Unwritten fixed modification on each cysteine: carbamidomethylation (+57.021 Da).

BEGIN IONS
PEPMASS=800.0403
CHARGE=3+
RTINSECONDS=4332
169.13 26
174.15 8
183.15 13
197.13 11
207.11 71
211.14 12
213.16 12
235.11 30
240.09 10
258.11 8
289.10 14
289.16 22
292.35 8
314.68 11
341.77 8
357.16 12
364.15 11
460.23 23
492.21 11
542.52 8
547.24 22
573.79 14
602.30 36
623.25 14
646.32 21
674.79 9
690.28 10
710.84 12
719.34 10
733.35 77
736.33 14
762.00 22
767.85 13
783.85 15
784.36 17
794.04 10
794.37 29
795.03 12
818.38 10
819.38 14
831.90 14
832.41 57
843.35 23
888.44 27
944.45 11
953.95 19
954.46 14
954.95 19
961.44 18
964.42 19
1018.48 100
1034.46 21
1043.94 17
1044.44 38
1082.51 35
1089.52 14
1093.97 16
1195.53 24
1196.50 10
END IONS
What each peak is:
y(2)	289.16
y(4)	547.24
y(5)	646.32
y(6)	733.35
y(7)	832.41
y(8)	961.44
y(9)	1018.48
y(10)++	573.79
y(11)++	602.30
y(14)++	767.85
y(15)++	831.90
y(16)++	888.44
y(17)++	953.95
y(19)++	1082.51
b(2)	235.11
b(3)	364.15
b(4)	492.21
b(5)	623.25
b(6)	736.33
b(10)	1195.53
b(13)++	719.34
b(14)++	783.85
a(2)	207.11
precursor-H2O+++	794.04
precursor-NH3+++	794.37
int EQ	258.11
First choice: SFEQMLKDTDGKGEVSVEENR, probability 90%
PTMs: none
Monoisotopic mass: 2397.1118 Da
Intensity explained: 60%
Bond coverage: 15 of 20
Source protein: Dipeptidase PepV (BATR1942_12795, A0ABN3ZEQ4)
Position in protein: 237-257
Species: Bacillus atrophaeus

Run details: Source species: Bacillus atrophaeus ATCC 9372. Sample details: strain: ATCC 9372; material: spores; extract: SDS-PAGE single band, trypsin digest. Cleaved with trypsin. Tandem mass spectra were obtained on Q Exactive HF.